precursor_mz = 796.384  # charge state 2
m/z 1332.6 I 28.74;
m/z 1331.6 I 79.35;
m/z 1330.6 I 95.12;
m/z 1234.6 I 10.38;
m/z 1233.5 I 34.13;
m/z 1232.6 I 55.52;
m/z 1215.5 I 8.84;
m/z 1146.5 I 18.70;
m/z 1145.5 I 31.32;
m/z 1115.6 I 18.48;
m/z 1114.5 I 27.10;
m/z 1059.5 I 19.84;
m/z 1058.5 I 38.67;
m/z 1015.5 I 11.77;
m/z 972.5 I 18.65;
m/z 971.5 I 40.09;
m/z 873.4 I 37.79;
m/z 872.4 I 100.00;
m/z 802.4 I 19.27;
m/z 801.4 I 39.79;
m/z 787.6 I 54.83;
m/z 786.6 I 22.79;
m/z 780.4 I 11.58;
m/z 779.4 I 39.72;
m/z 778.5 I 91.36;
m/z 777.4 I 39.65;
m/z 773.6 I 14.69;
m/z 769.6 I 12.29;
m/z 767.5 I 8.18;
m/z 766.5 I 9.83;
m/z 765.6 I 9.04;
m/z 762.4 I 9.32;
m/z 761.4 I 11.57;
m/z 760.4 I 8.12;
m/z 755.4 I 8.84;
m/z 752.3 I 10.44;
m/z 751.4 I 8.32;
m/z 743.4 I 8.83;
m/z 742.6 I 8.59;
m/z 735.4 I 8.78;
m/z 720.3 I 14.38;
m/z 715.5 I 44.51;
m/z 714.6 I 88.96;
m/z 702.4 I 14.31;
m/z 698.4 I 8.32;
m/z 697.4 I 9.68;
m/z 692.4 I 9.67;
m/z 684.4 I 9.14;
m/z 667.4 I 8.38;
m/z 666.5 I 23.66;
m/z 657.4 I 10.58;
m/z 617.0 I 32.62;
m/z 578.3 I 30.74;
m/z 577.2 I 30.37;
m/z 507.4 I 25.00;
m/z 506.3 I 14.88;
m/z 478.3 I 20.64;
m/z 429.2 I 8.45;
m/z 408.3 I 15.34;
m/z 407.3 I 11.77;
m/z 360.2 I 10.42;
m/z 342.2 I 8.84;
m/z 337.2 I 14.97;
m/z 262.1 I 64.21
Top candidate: YPVSSSVASHVTDSR
Confidence in the match: 99%
PTMs: none
Molecular formula: C67H106N20O25
Measured neutral mass: 1590.753 Da
Stretches of unproven order: Y1-P2, S9-H10, S14-R15
Identified fragments:
262.1	y2
342.2	b3-H2O
360.2	b3
429.2	b4-H2O
478.3	y4
506.3	a5
577.2	y5
617.0	y12++
666.5	y13++
702.4	b7-H2O
720.3	b7
787.6	p-H2O++
801.4	y7
802.4	y7 M+1
872.4	y8
873.4	y8 M+1
971.5	y9
972.5	y9 M+1
1015.5	b10
1058.5	y10
1059.5	y10 M+1
1114.5	b11
1115.6	b11 M+1
1145.5	y11
1146.5	y11 M+1
1215.5	b12
1232.6	y12
1233.5	y12 M+1
1330.6	b13
1331.6	y13
1332.6	y13 M+1

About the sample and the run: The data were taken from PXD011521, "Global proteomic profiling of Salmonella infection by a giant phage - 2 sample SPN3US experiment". Digestion enzyme: trypsin. Source instrument: LTQ Orbitrap Velos. Fragments were measured at unit resolution, so match them within 0.5 m/z.